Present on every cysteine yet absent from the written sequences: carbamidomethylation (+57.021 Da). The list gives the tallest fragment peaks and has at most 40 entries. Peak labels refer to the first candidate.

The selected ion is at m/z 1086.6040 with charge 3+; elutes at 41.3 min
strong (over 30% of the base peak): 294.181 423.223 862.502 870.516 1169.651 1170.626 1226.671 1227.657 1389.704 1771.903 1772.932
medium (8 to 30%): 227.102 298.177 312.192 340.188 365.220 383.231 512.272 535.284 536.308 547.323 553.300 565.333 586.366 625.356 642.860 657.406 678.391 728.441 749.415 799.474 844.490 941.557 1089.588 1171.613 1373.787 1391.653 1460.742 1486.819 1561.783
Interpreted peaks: 227.102 int. PE, 294.181 int. PLT-18, 298.177 b3, 312.192 int. PLT, 340.188 int. LPE, 383.231 int. TAIP, 512.272 int. PELTA, 535.284 b6-18, 536.308 int. PVLPE, 553.300 b6, 565.333 int. PSAPVL, 586.366 y6, 625.356 int. PELTAI, 657.406 y7, 728.441 y8, 749.415 b8, 799.474 y9, 844.490 b9-18, 862.502 b9, 870.516 y10, 941.557 y11, 1169.651 y13, 1226.671 y14, 1373.787 b14, 1389.704 y15, 1460.742 y16
Candidate: SPLPSAPVLPELTAIPLTAYGPMAAAAAAAAVVR
Certainty: high, 90%
Lower-ranked matches: none
Modified residues: none; Molecular formula: C149H245N37O42S; Monoisotopic mass: 3256.7894 Da; Intensity explained: 63%; Organism: Mus musculus; Observed mass: 3256.790 Da

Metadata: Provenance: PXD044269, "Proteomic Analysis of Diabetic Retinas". The sample was taken from Mus musculus. Conditions of this sample: strain: C57BL/6J; material: retina; extract: global proteome (no glycan enrichment). Digestion enzyme: trypsin. Acquired on LTQ Orbitrap Velos.